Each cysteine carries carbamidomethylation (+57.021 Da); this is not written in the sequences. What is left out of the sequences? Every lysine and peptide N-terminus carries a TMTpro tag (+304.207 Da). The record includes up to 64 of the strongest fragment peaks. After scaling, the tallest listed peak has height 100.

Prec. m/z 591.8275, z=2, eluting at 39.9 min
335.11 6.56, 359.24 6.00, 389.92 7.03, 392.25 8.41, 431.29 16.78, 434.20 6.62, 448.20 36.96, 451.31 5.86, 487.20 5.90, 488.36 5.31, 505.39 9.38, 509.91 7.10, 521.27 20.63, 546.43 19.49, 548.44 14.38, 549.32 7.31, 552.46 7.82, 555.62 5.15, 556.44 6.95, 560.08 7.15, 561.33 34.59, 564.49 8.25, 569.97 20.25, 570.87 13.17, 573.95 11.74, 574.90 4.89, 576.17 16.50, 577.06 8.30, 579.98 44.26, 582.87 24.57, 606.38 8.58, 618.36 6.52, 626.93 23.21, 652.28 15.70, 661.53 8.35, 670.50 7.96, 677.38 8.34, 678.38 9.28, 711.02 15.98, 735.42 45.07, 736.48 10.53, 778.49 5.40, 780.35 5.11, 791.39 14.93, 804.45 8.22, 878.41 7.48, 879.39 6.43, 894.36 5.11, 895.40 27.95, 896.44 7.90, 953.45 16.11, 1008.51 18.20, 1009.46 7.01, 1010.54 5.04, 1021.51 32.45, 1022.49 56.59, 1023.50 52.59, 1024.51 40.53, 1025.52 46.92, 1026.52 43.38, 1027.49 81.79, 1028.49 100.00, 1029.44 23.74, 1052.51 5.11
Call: SLTECLR
Confidence: 0.99
Next best: none found
PTMs: only the fixed ones
Formula: C43[13C]7H88N12[15N]2O16S
Calculated monoisotopic mass: 1181.6399 Da
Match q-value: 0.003
From protein: Nucleoredoxin-like protein 1 (NXNL1, Q96CM4)
Taxon: Homo sapiens
Precursor neutral mass: 1181.640 Da
Residues the ladder does not order: none
Fragment assignments:
335.11 6.56 (unknown), 359.24 6.00 (unknown), 389.92 7.03 (unknown), 392.25 8.41 (b1), 431.29 16.78 (unknown), 434.20 6.62 (unknown), 448.20 36.96 (y3), 451.31 5.86 (unknown), 487.20 5.90 (b2-H2O), 488.36 5.31 (unknown), 505.39 9.38 (b2), 509.91 7.10 (unknown), 521.27 20.63 (unknown), 546.43 19.49 (unknown), 548.44 14.38 (unknown), 549.32 7.31 (unknown), 552.46 7.82 (unknown), 555.62 5.15 (unknown), 556.44 6.95 (unknown), 560.08 7.15 (unknown), 561.33 34.59 (unknown), 564.49 8.25 (unknown), 569.97 20.25 (unknown), 570.87 13.17 (unknown), 573.95 11.74 (unknown), 574.90 4.89 (unknown), 576.17 16.50 (unknown), 577.06 8.30 (unknown), 579.98 44.26 (unknown), 582.87 24.57 (precursor-H2O++), 606.38 8.58 (b3), 618.36 6.52 (unknown), 626.93 23.21 (unknown), 652.28 15.70 (unknown), 661.53 8.35 (unknown), 670.50 7.96 (unknown), 677.38 8.34 (unknown), 678.38 9.28 (y5), 711.02 15.98 (unknown), 735.42 45.07 (b4), 736.48 10.53 (b4 isotope), 778.49 5.40 (unknown), 780.35 5.11 (unknown), 791.39 14.93 (y6), 804.45 8.22 (unknown), 878.41 7.48 (unknown), 879.39 6.43 (unknown), 894.36 5.11 (unknown), 895.40 27.95 (b5), 896.44 7.90 (b5 isotope), 953.45 16.11 (unknown), 1008.51 18.20 (b6), 1009.46 7.01 (b6 isotope), 1010.54 5.04 (unknown), 1021.51 32.45 (unknown), 1022.49 56.59 (unknown), 1023.50 52.59 (unknown), 1024.51 40.53 (unknown), 1025.52 46.92 (unknown), 1026.52 43.38 (unknown), 1027.49 81.79 (unknown), 1028.49 100.00 (unknown), 1029.44 23.74 (unknown), 1052.51 5.11 (unknown)

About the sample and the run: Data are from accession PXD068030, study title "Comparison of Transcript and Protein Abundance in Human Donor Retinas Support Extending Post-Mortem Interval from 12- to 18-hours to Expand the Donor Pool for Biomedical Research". The sample was taken from Homo sapiens. The sample: material: retina (macular punch inferior to fovea); mixed in multiplex: post-mortem interval 12 h and 18 h, 7 donors; fraction: high pH fraction 22% acetonitrile. Proteins were proteolysed with trypsin. MS/MS on Orbitrap Eclipse, fragmentation by CID. Fragment tolerance: 0.5 m/z.